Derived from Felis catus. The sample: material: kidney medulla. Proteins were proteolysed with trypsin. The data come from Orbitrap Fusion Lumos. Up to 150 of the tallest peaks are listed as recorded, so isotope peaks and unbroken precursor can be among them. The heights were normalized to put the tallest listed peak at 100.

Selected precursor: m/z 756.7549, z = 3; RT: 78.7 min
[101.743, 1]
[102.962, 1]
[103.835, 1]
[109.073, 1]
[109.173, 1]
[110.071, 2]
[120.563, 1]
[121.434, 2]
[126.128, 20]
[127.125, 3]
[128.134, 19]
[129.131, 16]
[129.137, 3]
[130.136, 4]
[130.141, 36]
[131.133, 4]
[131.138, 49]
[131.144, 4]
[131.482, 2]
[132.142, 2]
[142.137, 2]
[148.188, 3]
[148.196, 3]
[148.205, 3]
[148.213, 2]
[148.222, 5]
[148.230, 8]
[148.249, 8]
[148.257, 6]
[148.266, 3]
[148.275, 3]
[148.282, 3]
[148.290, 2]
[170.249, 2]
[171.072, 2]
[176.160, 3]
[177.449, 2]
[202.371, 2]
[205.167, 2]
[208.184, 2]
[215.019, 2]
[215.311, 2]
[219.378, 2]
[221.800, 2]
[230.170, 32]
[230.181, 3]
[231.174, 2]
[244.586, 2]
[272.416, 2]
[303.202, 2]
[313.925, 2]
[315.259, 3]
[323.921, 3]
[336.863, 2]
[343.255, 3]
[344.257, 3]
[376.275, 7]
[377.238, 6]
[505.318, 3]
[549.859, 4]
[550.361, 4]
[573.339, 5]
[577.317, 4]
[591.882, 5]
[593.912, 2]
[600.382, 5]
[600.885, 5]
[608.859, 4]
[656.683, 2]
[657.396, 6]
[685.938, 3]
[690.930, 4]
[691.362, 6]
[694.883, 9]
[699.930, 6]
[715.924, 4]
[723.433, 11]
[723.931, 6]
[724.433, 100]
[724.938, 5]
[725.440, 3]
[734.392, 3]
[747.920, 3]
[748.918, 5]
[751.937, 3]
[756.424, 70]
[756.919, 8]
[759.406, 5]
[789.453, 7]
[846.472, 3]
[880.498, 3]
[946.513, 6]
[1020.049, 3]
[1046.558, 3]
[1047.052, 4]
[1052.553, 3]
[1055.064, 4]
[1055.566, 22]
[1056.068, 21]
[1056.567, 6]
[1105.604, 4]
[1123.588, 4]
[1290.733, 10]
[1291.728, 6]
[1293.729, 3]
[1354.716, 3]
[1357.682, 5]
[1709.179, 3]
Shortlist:
* (tmt)-FAENPK(tmt)AGDEFVEK(tmt): 0.99
Formula: C95[13C]12H165N20[15N]3O30; Mass error: +1.0 ppm; Intensity explained: 36%; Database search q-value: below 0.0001; Protein match: 3-hydroxyacyl-CoA dehydrogenase (HADH, A0ABI7YAW0); Location: 88-101; Observed mass: 2267.243 Da; Residues whose order the peaks leave open: A2-E3, P5-K6, G8-D9, F11-V12
Fragment assignments:
131.138	reporter
130.141	reporter
230.170	intact tag
126.128	reporter
128.134	reporter
129.131	reporter
694.883	b9++
789.453	y10++
376.275	y1
691.362	b4
946.513	y13++
377.238	b1
573.339	b6++
759.406	b10++
131.144	reporter
130.136	reporter
131.133	reporter
1123.588	y8
577.317	b3
608.859	b7++
1052.553	y7
127.125	reporter
505.318	y2
129.137	reporter
880.498	y5
846.472	y11++
231.174	intact tag M+1
132.142	reporter M+1